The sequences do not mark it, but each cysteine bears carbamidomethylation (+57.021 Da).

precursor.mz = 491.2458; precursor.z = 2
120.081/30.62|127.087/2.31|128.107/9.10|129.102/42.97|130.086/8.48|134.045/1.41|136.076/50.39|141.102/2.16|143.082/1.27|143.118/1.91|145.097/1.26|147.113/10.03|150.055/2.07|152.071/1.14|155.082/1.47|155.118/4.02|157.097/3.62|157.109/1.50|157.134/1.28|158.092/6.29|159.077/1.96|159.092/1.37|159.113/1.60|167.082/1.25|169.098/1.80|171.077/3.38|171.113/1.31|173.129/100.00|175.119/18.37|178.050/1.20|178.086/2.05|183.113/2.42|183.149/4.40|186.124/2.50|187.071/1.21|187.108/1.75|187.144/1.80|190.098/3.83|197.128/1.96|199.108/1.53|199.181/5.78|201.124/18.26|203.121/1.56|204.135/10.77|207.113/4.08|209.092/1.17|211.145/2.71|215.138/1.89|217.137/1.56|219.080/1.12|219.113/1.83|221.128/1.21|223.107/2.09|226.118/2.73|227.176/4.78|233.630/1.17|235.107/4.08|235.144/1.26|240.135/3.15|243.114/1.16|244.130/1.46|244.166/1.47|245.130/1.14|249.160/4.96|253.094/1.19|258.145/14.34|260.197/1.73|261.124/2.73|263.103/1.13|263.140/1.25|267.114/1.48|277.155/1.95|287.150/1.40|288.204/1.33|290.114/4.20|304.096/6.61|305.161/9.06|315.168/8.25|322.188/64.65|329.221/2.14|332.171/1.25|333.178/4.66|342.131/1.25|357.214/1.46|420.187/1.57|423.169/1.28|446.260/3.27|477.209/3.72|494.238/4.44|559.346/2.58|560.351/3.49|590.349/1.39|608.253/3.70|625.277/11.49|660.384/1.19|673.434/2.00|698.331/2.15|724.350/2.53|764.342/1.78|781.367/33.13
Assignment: TVGVMGDFR
Estimated confidence: almost certain
Runners-up: none
Mods: none
Precursor mass error: +2.1 ppm
Share of listed intensity explained: 62%
Cleavages seen: 6 of 8
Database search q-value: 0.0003
Protein's organism: Treponema denticola
Measured neutral mass: 980.477 Da
Stretches of unproven order: T1-V2, G6-D7
What each peak is: 120.081 is imm F, 129.102 is int VG-CO, 157.097 is int VG, 157.109 is y1-H2O, 158.092 is y1-NH3, 173.129 is a2, 175.119 is y1, 183.113 is b2-H2O, 201.124 is b2, 235.107 is int DF-CO, 240.135 is b3-H2O, 258.145 is b3, 263.103 is int DF, 304.096 is int MGD, 305.161 is y2-NH3, 322.188 is y2, 329.221 is a4, 357.214 is b4, 420.187 is y3-NH3, 477.209 is y4-NH3, 494.238 is y4, 608.253 is y5-NH3, 625.277 is y5, 724.350 is y6, 764.342 is y7-NH3, 781.367 is y7

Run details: The sample originates from Treponema denticola ATCC 35405. Sample details: strain: ATCC 35405. Protease: trypsin. The instrument was Q Exactive, and the fragmentation method was HCD.